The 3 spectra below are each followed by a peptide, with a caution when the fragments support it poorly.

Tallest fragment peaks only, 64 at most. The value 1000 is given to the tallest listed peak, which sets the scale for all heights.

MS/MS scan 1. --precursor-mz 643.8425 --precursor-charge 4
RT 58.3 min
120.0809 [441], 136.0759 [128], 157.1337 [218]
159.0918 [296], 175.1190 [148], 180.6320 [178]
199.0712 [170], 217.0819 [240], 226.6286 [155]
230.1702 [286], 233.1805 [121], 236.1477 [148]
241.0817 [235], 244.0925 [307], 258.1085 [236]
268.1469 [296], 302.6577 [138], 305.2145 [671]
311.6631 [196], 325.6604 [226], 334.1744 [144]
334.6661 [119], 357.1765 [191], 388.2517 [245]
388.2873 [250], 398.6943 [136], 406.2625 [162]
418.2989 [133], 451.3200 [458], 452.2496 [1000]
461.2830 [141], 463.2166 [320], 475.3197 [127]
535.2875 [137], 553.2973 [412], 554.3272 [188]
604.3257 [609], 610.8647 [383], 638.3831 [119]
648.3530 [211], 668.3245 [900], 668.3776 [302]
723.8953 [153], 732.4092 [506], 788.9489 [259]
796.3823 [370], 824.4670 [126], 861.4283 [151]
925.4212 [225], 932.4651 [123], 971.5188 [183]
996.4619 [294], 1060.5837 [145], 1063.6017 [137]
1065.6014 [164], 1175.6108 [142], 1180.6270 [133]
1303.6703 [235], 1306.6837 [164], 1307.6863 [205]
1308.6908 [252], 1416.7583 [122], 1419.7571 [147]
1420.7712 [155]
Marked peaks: imm. W (159.0918), cleaved tag (305.2145), internal IQD (357.1765), y1 (451.3200), b1 (452.2496), y4++ (461.2830), b2-H2O (535.2875), b2 (553.2973), y5++ (554.3272), b3-CH4SO (604.3257), y6++ (610.8647), b3 (668.3245), y7++ (668.3776), y8-NH3++ (723.8953), y8++ (732.4092), y9++ (788.9489), b4 (796.3823), y10++ (824.4670), b5-CH4SO (861.4283), b5 (925.4212), b6-CH4SO (932.4651), b6 (996.4619)
Proposed peptide: (tmtpro)-M(ox)TDQEAIQDLWQWRK(tmtpro) (high)
Organism: Homo sapiens

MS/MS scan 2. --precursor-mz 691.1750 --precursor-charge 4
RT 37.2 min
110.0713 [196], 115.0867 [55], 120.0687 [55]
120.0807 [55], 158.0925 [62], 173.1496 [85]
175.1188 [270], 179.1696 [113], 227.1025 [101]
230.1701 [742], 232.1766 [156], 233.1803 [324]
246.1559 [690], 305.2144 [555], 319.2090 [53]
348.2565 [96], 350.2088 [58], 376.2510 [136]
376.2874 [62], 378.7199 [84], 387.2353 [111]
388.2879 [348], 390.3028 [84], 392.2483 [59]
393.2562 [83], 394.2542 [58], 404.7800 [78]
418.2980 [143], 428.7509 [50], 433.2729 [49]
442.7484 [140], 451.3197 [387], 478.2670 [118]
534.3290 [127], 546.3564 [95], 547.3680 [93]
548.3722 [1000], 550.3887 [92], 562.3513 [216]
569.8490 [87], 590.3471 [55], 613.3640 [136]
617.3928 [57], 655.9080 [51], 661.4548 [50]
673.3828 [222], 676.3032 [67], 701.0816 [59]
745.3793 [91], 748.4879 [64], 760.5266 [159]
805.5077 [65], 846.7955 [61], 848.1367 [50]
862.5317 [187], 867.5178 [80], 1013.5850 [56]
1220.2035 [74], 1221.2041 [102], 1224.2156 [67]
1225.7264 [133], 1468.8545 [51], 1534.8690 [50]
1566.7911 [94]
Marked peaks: cleaved tag (305.2144), a1 (348.2565), b1 (376.2510), y5-H2O++ (394.2542), b2++ (404.7800), y1 (451.3197), b4++ (534.3290), y2 (548.3722), b5++ (569.8490), b6++ (613.3640), y3 (661.4548), b12+++ (701.0816), y4 (748.4879), y5 (805.5077), y6 (862.5317), b6 (1225.7264)
Proposed peptide: (tmtpro)-AK(tmtpro)MQASIEK(tmtpro)GGSLPK(tmtpro) (high)
Organism: Homo sapiens

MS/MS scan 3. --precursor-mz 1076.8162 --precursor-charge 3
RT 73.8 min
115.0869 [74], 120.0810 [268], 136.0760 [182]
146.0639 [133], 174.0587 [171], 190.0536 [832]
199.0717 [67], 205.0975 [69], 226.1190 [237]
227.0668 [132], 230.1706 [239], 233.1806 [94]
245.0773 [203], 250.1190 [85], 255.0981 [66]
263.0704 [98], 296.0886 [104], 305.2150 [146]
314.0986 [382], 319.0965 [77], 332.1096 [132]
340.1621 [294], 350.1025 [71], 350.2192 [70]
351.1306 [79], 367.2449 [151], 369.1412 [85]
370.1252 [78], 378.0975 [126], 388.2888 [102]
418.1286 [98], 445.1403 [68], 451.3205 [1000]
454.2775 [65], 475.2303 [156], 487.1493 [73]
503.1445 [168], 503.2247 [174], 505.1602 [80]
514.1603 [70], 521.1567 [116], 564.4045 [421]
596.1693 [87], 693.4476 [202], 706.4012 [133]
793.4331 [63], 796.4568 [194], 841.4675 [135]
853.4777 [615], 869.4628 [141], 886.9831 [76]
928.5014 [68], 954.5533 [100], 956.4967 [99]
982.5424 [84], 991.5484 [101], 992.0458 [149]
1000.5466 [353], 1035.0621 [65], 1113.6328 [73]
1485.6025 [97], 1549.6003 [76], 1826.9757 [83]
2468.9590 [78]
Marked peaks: imm. F (120.0810), imm. Y (136.0760), b1 (190.0536), internal FG (205.0975), internal PQ (226.1190), internal ED-H2O (227.0668), internal ED (245.0773), b2-CH4SO (255.0981), internal DM(ox) (263.0704), cleaved tag (305.2150), internal EDS-H2O (314.0986), b2 (319.0965), internal EDS (332.1096), internal PQN (340.1621), internal PLR (367.2449), b3-CH4SO (370.1252), internal DM(ox)D (378.0975), y1 (451.3205), internal SPLR (454.2775), b4-H2O (503.1445), internal PQNY (503.2247), b4 (521.1567), y2 (564.4045), y3 (693.4476), internal PLRPQN (706.4012), y4 (796.4568), y5 (853.4777), y6-H2O (982.5424), y14++ (991.5484), y14++ isotope (992.0458), y6 (1000.5466), y15++ (1035.0621), y7 (1113.6328), b13-CH4SO (1549.6003)
Proposed peptide: (ac)-M(ox)EDSMDM(ox)DMSPLRPQNYLFGCELK(tmtpro) (very low); (ac)-M(ox)EDSMDMDM(ox)SPLRPQNYLFGCELK(tmtpro) (very low); (ac)-MEDSMDM(ox)DM(ox)SPLRPQNYLFGCELK(tmtpro) (very low); (ac)-MEDSM(ox)DM(ox)DMSPLRPQNYLFGCELK(tmtpro) (very low)

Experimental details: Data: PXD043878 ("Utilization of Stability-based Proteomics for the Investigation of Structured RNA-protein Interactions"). Sampled organism(s): Homo sapiens. The sample: strain: LNCaP; material: nuclear lysate. Protein cleavage by trypsin. Peptides were fragmented with HCD and the spectra were recorded on Orbitrap Exploris 480.